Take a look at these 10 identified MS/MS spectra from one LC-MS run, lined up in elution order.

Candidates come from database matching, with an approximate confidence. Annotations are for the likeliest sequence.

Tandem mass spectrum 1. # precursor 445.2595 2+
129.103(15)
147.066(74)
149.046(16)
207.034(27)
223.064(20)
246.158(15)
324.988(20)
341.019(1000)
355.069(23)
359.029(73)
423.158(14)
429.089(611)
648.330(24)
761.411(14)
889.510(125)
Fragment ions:
y2 +AR	246.158
y6	648.330
y7 +I	761.411
p	889.510
Hits: {"KIISSDAR": 0.90}

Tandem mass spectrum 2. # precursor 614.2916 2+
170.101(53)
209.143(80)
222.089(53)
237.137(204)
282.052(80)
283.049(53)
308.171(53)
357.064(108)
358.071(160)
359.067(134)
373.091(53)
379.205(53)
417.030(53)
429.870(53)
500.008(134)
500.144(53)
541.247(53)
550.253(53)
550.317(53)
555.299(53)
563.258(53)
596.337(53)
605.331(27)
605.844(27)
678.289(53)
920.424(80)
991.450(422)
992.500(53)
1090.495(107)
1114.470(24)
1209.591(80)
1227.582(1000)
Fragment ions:
y4	563.258
y5 +D	678.289
y7 +LE	920.424
y8 +A	991.450
b2 +HV	237.137
b3 +A	308.171
a2	209.143
p	1227.582
Hits: {"HVALEDMQER": 0.90}

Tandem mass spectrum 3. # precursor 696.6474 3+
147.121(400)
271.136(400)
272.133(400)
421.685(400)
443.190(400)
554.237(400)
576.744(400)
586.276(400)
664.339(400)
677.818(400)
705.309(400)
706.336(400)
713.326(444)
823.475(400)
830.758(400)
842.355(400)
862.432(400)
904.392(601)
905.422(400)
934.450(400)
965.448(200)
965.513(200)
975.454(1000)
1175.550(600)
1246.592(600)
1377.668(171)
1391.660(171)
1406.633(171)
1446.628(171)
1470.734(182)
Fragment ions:
y6	705.309
y9 +AAQ	975.454
y11 +AE	1175.550
y12 +A	1246.592
y14 +AE	1446.628
b4	443.190
b7 +QAA	713.326
b8 +E	842.355
Hits: {"QAENQAAEAAEAAQWEDGAK": 0.90}

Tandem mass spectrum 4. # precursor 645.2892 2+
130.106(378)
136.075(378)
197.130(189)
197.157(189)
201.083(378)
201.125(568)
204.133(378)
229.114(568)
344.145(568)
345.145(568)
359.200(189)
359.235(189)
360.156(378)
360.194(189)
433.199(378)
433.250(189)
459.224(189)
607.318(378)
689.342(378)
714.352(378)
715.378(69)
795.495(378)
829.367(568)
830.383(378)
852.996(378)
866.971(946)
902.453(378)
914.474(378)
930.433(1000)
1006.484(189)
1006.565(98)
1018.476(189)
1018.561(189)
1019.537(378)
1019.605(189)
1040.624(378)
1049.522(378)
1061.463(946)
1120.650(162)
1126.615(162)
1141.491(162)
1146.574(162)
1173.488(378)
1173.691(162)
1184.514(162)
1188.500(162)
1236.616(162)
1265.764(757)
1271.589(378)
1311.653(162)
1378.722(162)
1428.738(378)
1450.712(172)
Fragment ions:
y6	714.352
y7 +D	829.367
y8 +T	930.433
y9 +M	1061.463
b2 +DL	229.114
b3 +M	360.156
a2	201.125
imm. Y	136.075
Hits: {"DLMTDGEFAYK": 0.90}

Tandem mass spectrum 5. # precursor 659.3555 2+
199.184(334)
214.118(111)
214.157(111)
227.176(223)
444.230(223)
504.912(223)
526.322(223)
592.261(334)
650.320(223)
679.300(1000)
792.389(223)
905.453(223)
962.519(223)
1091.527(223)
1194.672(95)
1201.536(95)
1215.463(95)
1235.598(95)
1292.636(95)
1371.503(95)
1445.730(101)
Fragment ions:
y5	592.261
y6 +S	679.300
y7 +L	792.389
y8 +L	905.453
y10 +EG	1091.527
b2 +LL	227.176
b5 +EGL	526.322
y8-H2O++	444.230
a2	199.184
Hits: {"LLEGLLSDTSNR": 0.90}

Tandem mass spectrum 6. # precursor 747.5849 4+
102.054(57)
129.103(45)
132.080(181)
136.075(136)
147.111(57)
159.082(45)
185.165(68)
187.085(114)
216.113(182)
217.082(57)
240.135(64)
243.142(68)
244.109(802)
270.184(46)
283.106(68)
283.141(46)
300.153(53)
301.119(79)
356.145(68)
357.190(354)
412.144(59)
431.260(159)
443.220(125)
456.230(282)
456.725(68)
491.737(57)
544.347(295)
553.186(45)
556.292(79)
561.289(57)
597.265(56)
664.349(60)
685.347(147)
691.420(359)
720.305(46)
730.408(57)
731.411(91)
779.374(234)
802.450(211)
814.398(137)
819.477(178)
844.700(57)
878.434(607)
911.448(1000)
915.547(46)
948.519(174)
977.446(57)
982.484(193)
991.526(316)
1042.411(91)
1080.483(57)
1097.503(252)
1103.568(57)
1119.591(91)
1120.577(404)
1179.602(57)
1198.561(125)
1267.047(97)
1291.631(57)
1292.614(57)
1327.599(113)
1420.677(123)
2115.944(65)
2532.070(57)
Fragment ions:
y3 +HMR	443.220
y4 +I	556.292
y5 +E	685.347
y6 +E	814.398
y7 +P	911.448
y7++	456.230
y8 +A	982.484
y8++	491.737
y9 +D	1097.503
y10 +T	1198.561
y11 +E	1327.599
y17	2115.944
y21	2532.070
y21+++	844.700
y24+++ +WLV	977.446
b2 +GW	244.109
b3 +L	357.190
y9-NH3	1080.483
a2	216.113
internal-TD	217.082
internal-LVG	270.184
internal-PEE	356.145
imm. E	102.054
imm. Y	136.075
Hits: {"GWLVGEDDYGNKYYETDAPEEIHMR": 0.99}

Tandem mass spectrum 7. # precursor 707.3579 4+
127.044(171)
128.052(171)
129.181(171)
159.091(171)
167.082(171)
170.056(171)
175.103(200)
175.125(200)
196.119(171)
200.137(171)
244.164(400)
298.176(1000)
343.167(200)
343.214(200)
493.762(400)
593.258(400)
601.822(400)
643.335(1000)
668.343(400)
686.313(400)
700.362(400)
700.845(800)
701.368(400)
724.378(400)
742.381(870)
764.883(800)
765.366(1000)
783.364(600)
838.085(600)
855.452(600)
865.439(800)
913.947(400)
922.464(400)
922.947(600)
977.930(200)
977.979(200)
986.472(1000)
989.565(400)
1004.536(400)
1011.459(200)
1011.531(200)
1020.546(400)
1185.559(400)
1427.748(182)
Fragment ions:
y12++	643.335
y13++ +N	700.362
y14++ +E	764.883
y17++ +DSL	922.464
y18++ +Q	986.472
b7	742.381
b8 +L	855.452
b11 +QDS	1185.559
y3-H2O	343.214
y17-NH3++	913.947
y18-NH3++	977.979
b3-H2O	298.176
b7-H2O	724.378
internal-PPTMLQ	668.343
internal-PTMLQD	686.313
Hits: {"TTLPPTMLQDSLENGEGRPSPMLSVR": 0.90}

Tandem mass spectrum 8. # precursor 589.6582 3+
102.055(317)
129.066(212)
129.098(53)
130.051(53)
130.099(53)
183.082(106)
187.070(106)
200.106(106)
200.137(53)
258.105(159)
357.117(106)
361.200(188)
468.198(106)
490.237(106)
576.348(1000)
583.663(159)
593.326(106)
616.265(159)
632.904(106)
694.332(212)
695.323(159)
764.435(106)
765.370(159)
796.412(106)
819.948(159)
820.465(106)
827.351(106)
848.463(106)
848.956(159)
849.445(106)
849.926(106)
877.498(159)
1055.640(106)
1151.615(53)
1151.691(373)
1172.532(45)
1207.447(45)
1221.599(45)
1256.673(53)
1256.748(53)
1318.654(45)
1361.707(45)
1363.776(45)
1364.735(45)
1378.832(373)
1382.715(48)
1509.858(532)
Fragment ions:
y9	1151.691
y9++	576.348
y10++ +I	632.904
y11 +N	1378.832
y12 +M	1509.858
y13++ +E	819.948
y14++ +G	848.463
b2 +AG	129.066
b3 +E	258.105
b6 +MNI	616.265
b7-H2O	695.323
p-H2O+++	583.663
internal-GE	187.070
imm. E	102.055
Hits: {"AGEMNIPIIRPEWLK": 0.90}

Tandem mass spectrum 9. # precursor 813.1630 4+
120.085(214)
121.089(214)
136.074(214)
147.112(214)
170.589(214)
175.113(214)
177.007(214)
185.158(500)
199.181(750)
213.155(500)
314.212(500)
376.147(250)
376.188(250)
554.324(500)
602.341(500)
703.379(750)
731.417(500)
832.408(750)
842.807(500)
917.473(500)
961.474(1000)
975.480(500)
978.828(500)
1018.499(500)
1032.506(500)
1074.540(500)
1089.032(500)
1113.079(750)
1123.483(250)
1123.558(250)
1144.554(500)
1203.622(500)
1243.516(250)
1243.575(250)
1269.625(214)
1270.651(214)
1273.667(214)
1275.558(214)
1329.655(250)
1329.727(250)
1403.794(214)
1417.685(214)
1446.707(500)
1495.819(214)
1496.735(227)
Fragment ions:
y1 +K	147.112
y5	602.341
y6 +T	703.379
y7 +E	832.408
y8 +E	961.474
y9 +I	1074.540
b10	1144.554
b11 +M	1275.558
b17++	975.480
imm. Y	136.074
Hits: {"AFVSYAGYREMGLKFNDLLIEETPVMQK": 0.90}

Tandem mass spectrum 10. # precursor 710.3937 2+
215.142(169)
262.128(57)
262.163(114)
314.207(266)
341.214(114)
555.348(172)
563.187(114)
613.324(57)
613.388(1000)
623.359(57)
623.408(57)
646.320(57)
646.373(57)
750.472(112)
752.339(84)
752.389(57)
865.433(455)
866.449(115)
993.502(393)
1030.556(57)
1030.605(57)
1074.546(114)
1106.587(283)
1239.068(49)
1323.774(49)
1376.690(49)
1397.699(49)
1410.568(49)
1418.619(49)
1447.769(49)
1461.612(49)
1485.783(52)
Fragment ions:
y7	865.433
y8 +Q	993.502
y9 +L	1106.587
b2 +TL	215.142
b3 +V	314.207
b5 +LQ	555.348
b7-NH3	750.472
Hits: {"TLVLQIVEDFSR": 0.90}

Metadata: Recorded for this sample: organism: Schwanniomyces etchellsii; strain: CECT 11406; material: yeast cells. Cleaved with trypsin. Instrument | TripleTOF 6600+.